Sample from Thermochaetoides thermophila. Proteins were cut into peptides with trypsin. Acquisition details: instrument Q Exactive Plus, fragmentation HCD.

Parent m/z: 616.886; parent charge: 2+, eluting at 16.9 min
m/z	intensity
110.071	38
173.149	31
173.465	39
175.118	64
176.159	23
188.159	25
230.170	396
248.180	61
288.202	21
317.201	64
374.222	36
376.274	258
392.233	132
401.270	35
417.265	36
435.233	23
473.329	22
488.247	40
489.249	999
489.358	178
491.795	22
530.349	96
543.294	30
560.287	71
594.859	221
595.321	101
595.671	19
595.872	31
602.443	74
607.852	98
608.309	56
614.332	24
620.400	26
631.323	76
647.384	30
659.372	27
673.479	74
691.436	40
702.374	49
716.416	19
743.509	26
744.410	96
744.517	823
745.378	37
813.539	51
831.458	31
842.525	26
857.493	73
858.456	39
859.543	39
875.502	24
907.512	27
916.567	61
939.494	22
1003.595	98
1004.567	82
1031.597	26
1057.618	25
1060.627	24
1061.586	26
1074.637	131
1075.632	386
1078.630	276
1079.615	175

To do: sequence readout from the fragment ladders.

The precursor has m/z 616.886 and charge 2+, which gives a neutral mass of 1231.757 Da.

y ladder as read from the C-terminus, with water plus a proton (19.018) as the base:
y1 376.274: +357.256 = K(+229.16)
y2 489.358: +113.084 = L/I
y3 602.443: +113.085 = L/I
y4 673.479: +71.036 = A
y5 744.517: +71.038 = A
y6 859.543: +115.026 = perhaps D
y7 916.567: +57.024 = G
From the last y ion to the intact peptide (MH+): 316.20 = S with the terminal +229.16

b ladder, starting at 1.007 for a proton, read from the N-terminus:
b1 317.201: +316.194 = S with the terminal +229.16
b2 374.222: +57.021 = G
b3 489.249: +115.027 = perhaps D
b4 560.287: +71.038 = A
b5 631.323: +71.036 = A
b6 744.410: +113.087 = L/I
b7 857.493: +113.083 = L/I
Spacing between the final b ion and MH+ minus water: 357.26 = K(+229.16)

Sequence with mass gaps: (tmt)-SG(115.027 Da)AALLK(tmt). Leu and Ile weigh the same, so both are written L.

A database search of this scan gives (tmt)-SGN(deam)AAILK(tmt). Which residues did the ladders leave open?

N(deam) accounts for the 115.027 gap (calc. 115.027).
Peptide mass: 1231.754 Da (calculated).

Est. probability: 90%
Annotated peaks:
376.274	y1 +K(tmt)
489.358	y2 +L
602.443	y3 +I
673.479	y4 +A
744.517	y5 +A
859.543	y6 +N(deam)
916.567	y7 +G
317.201	b1 +(tmt)-S
374.222	b2 +G
489.249	b3 +N(deam)
560.287	b4 +A
631.323	b5 +A
744.410	b6 +I
857.493	b7 +L
716.416	a6
230.170	whole tag